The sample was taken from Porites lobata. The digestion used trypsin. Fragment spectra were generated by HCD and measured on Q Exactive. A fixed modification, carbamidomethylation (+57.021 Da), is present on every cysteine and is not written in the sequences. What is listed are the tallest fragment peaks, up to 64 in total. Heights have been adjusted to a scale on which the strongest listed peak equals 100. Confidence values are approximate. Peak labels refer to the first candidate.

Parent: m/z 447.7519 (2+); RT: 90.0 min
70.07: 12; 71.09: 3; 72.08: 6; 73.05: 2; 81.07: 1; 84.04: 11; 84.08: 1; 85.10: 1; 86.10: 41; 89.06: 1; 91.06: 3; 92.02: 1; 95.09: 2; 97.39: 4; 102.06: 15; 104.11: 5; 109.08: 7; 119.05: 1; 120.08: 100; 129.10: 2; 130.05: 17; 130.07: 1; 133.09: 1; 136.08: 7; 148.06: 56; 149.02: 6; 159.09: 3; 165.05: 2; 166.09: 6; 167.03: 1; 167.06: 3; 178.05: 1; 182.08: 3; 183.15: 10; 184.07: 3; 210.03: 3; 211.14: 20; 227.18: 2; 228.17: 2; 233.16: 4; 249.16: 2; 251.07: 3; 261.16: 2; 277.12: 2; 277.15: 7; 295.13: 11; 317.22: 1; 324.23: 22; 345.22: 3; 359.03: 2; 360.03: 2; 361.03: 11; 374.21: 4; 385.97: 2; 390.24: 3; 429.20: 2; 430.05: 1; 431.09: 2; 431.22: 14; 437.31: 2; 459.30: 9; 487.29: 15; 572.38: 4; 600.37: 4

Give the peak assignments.
  148.06 y1 +E
  295.13 y2 +F
  211.14 b2 +PL
  324.23 b3 +L
  487.29 b4 +Y
  600.37 b5 +L
  130.05 y1-18
  277.12 y2-18
  183.15 a2
  459.30 a4
  572.38 a5
  227.18 internal-LL
  233.16 internal-LF-28
  249.16 internal-LY-28
  261.16 internal-LF
  277.15 internal-LY
  390.24 internal-LLY
  70.07 imm(P)
  84.04 imm(E-18)
  86.10 imm(L/I)
  102.06 imm(E)
  120.08 imm(F)
  136.08 imm(Y)

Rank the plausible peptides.
#1 PLLYLFE | 95%

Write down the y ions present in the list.
y1 and y2.

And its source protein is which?
Muconolactone isomerase domain-containing protein (PLOB_00020395, A0ABN8NJT7), residues 2 to 8.

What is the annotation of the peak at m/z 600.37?
Ion: b5. m/z: 600.37. Corresponds to the first 5 residues (PLLYL), charge 1+.

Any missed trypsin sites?
None were missed.